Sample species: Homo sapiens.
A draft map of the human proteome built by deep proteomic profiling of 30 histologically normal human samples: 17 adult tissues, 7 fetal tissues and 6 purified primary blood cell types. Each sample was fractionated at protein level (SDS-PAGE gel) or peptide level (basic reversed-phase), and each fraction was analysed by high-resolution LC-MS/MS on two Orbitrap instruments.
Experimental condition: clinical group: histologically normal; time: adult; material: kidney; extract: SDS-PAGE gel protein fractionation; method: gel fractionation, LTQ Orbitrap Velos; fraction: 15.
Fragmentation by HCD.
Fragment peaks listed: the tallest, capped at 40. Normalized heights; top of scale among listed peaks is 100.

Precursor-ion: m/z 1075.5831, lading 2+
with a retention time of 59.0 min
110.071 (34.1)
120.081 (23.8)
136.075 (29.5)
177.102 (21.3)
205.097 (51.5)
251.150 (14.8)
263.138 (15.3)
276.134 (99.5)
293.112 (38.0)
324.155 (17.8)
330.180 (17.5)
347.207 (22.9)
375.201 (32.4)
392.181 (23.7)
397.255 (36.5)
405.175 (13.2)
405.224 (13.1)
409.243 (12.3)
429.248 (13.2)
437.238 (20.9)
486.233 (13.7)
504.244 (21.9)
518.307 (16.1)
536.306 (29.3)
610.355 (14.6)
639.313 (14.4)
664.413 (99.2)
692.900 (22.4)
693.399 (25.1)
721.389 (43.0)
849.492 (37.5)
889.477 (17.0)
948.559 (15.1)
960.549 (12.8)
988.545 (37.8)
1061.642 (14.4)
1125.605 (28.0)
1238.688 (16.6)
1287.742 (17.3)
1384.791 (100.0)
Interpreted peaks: {"y3": 397.255, "y6": 664.413, "y8": 849.492, "y9": 948.559, "y10": 1061.642, "y12": 1287.742, "y13": 1384.791, "y13^2": 692.900, "b2": 205.097, "b3": 276.134, "b4": 375.201, "a2": 177.102, "a4": 347.207, "int. HL": 251.150, "int. VY": 263.138, "int. YE": 293.112, "int. PPE": 324.155, "int. VYE": 392.181, "int. PAVH": 405.224, "int. PPEL": 437.238, "int. PAVHL": 518.307, "int. PPELV": 536.306, "H immonium": 110.071, "F immonium": 120.081, "Y immonium": 136.075, "y13^2 iso1": 693.399}
Putative peptide: GFAVYEVPPELVGQPAVHLK 0.90 or GFAVEYVPPELVGQPAVHLK 0.05
Theoretical neutral mass: 2149.1572 Da
Share of listed intensity explained: 76%
Source protein: Calpain-1 catalytic subunit (CAPN1, P07384)
Taxon: Homo sapiens
Observed mass: 2149.152 Da
Residues whose order the peaks leave open: G1-F2, Y5-V7, P9-E10, G13-Q14, P15-V17, H18-K20